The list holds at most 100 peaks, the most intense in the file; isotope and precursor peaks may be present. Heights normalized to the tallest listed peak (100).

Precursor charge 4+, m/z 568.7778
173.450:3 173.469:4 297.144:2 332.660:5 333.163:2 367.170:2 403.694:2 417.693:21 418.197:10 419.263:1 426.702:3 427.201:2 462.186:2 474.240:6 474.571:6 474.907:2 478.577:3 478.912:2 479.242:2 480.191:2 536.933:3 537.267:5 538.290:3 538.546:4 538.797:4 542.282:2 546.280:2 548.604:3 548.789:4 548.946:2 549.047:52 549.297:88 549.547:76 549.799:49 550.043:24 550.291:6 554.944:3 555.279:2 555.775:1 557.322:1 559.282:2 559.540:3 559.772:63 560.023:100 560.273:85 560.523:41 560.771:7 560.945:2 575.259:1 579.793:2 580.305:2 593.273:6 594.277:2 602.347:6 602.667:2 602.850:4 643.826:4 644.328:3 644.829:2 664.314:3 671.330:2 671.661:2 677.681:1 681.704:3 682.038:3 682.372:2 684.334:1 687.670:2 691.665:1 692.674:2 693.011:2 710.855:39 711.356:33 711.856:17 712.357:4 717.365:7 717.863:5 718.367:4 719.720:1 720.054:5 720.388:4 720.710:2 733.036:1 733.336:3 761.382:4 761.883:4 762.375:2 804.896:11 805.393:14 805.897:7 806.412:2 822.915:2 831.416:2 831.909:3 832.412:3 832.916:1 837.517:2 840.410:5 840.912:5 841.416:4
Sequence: FGGSMLASTPEFFQVC(cam)HTKK [very likely, 85%]
Explained intensity: 20% | Cleavages seen: 5 of 19 | Protein: Actin-related protein 3B (Actr3b, Q641P0) | Protein positions: 379-398 | Observed mass: 2271.082 Da | Termini: one end was not made by the enzyme
Interpreted peaks: 710.855 y11++ | 474.240 y11+++ | 761.382 y12++ | 804.896 y13++ | 536.933 y13+++ | 840.410 y14++ | 480.191 b5+ | 593.273 b6+ | 664.314 b7+ | 831.416 y14-H2O++ | 831.909 y14-NH3++ | 462.186 b5-H2O+ | 575.259 b6-H2O+ | 733.336 b8-H2O+ | 474.571 y11+++ 13C | 474.907 y11+++ 13C2 | 537.267 y13+++ 13C | 594.277 b6+ 13C | 711.356 y11++ 13C | 711.856 y11++ 13C2 | 712.357 y11++ 13C3 | 761.883 y12++ 13C | 805.393 y13++ 13C | 805.897 y13++ 13C2 | 832.412 y14-NH3++ 13C | 832.916 y14-NH3++ 13C2 | 840.912 y14++ 13C | 841.416 y14++ 13C2

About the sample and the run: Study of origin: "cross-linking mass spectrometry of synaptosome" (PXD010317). Organism of origin: Mus musculus. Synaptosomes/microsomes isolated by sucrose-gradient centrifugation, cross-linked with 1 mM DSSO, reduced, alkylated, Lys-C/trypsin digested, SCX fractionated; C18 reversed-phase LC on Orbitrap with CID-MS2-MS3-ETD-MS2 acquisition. Experimental condition: run type: fraction series; strain: C57BL/6; material: hippocampus; extract: synaptosome fraction; treatment: DSSO cross-linking; fraction: SCX fraction 19. The digest was prepared with trypsin. Fragment spectra were generated by CID and measured on LTQ Orbitrap Elite.